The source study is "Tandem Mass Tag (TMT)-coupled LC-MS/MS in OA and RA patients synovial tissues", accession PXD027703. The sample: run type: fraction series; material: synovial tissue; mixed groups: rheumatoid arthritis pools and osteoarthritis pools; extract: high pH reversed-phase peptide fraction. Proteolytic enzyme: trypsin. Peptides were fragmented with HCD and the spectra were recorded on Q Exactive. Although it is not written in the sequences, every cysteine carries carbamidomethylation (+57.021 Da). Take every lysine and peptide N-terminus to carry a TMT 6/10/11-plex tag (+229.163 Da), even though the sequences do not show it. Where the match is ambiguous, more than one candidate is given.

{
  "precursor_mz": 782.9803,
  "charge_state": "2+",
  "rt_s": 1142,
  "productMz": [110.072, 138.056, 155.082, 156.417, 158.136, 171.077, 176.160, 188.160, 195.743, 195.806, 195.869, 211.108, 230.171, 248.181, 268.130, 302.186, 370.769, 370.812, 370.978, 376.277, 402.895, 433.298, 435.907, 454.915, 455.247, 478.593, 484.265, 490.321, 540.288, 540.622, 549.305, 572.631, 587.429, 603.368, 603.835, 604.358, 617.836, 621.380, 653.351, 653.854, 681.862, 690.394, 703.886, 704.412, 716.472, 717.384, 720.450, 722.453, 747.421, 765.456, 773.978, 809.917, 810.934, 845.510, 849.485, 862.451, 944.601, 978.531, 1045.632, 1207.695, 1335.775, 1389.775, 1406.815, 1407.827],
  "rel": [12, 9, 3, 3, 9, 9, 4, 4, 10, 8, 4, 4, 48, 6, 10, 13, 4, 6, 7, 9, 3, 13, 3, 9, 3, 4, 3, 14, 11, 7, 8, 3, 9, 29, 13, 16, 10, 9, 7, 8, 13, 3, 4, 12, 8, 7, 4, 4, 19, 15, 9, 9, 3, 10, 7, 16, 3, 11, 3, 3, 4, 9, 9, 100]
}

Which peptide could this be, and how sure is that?
KEEVTSGK
Chance of being right: 99%
Other candidates: none in contention

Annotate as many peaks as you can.
intact tag (230.17) | y4-H2O^2 (302.19) | y1 (376.28) | y2 (433.30) | b1 (587.43) | y4-H2O (603.37) | y4 (621.38) | b2 (716.47) | y5 (720.45) | precursor-H2O^2 (773.98) | b3 (845.51) | y6 (849.49) | y7 (978.53) | b5 (1045.63)